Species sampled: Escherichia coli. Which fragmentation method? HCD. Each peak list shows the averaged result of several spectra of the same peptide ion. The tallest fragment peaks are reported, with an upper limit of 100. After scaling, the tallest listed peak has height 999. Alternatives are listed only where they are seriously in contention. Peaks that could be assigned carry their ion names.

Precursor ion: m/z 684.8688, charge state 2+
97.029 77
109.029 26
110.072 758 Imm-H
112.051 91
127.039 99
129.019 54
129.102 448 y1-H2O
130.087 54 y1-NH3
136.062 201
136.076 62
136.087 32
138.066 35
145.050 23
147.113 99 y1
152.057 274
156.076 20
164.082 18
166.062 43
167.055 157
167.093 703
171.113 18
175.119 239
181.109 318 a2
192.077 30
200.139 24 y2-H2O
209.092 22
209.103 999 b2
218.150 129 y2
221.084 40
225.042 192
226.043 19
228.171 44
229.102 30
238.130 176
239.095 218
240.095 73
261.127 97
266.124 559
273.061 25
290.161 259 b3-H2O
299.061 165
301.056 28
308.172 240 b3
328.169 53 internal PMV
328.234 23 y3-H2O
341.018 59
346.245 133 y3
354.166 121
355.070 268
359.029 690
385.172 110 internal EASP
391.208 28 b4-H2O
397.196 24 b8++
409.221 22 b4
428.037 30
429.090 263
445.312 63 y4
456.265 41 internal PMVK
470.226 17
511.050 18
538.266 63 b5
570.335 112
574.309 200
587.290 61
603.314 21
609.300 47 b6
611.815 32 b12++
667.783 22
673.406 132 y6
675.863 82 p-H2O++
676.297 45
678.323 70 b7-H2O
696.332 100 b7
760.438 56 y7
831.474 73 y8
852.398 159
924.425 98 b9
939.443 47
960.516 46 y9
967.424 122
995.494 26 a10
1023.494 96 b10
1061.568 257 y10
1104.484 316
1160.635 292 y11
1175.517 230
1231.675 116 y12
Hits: {"HAVTEASPMVKAK": 0.99}
Mods: none; Elemental formula: C59H101N17O18S; Calculated monoisotopic mass: 1367.7231 Da; Explained intensity: 45%; Bonds covered: 12 of 12; Source protein: Small ribosomal subunit protein bS6 (rpsF, P02358); Residues the ladder does not order: none